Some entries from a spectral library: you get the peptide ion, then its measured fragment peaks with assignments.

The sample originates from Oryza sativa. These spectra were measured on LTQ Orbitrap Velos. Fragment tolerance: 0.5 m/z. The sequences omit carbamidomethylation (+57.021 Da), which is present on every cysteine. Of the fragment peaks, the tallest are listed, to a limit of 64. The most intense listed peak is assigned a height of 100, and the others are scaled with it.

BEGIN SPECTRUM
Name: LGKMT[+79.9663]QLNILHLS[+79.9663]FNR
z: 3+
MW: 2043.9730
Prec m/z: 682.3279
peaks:
101.07 Th / 100
110.07 Th / 47 "H immonium"
119.08 Th / 26
120.08 Th / 27 "F immonium"
129.10 Th / 24
136.08 Th / 77
142.12 Th / 33
147.11 Th / 19
152.11 Th / 18
157.13 Th / 17 "y1-18"
159.09 Th / 17
169.13 Th / 15
171.11 Th / 17 "b2"
175.12 Th / 22 "y1"
187.14 Th / 61
197.13 Th / 31
198.09 Th / 15
215.14 Th / 55
216.10 Th / 26
230.11 Th / 40
240.10 Th / 16
243.13 Th / 16
244.09 Th / 17
245.11 Th / 74
258.11 Th / 20
379.16 Th / 19
417.22 Th / 97
418.22 Th / 21
427.22 Th / 19
508.21 Th / 17
532.24 Th / 30
539.75 Th / 17
540.25 Th / 20 "y8^2 or b9^2"
549.26 Th / 16
598.29 Th / 28
599.28 Th / 14
603.28 Th / 69 "y4"
604.28 Th / 17 "y4 iso1"
604.95 Th / 18 "y10-98^2"
605.28 Th / 26
605.62 Th / 18
659.33 Th / 14
660.34 Th / 15
662.82 Th / 36
663.31 Th / 25
716.37 Th / 38 "y5"
717.36 Th / 14 "y5 iso1"
718.33 Th / 54 "y11^2"
718.83 Th / 30
726.85 Th / 24
727.34 Th / 22
808.37 Th / 30 "y12^2"
808.87 Th / 25
843.39 Th / 19
851.89 Th / 55
852.39 Th / 56 "b7"
852.89 Th / 24
853.42 Th / 41
907.41 Th / 40
907.90 Th / 21
968.45 Th / 26
1096.52 Th / 26
1097.52 Th / 18
1195.58 Th / 21
END SPECTRUM
Certainty: 0.99

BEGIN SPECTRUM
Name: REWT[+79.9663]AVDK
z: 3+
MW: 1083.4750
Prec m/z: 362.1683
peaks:
129.06 Th / 6
147.06 Th / 4 "y1"
211.71 Th / 4
216.09 Th / 4
230.13 Th / 5
245.45 Th / 3
261.03 Th / 11
262.18 Th / 34 "y2"
263.20 Th / 11
269.28 Th / 8
275.88 Th / 8
278.33 Th / 3
285.55 Th / 5
291.62 Th / 3
294.34 Th / 10
296.22 Th / 5
298.45 Th / 6
300.63 Th / 4
302.33 Th / 8
303.34 Th / 5
304.31 Th / 7
305.34 Th / 6
307.40 Th / 6
309.54 Th / 5
310.58 Th / 6
312.04 Th / 4
312.81 Th / 7
314.73 Th / 4
316.44 Th / 4
317.30 Th / 9
318.19 Th / 5
319.07 Th / 10
323.52 Th / 4
324.84 Th / 4
326.20 Th / 16
327.26 Th / 5
328.20 Th / 14
331.01 Th / 5
334.57 Th / 6
344.11 Th / 3
376.49 Th / 9
390.03 Th / 6
390.77 Th / 6
394.29 Th / 5
397.32 Th / 5
400.03 Th / 3
403.36 Th / 7
403.96 Th / 3
404.61 Th / 5
412.49 Th / 100 "b6^2"
414.15 Th / 8
426.42 Th / 5
427.94 Th / 4
429.55 Th / 6
432.69 Th / 3
433.39 Th / 6
434.31 Th / 7
440.45 Th / 4
461.70 Th / 6
462.62 Th / 6
482.87 Th / 3
487.05 Th / 8
488.23 Th / 3
505.42 Th / 5
END SPECTRUM
Certainty: 0.85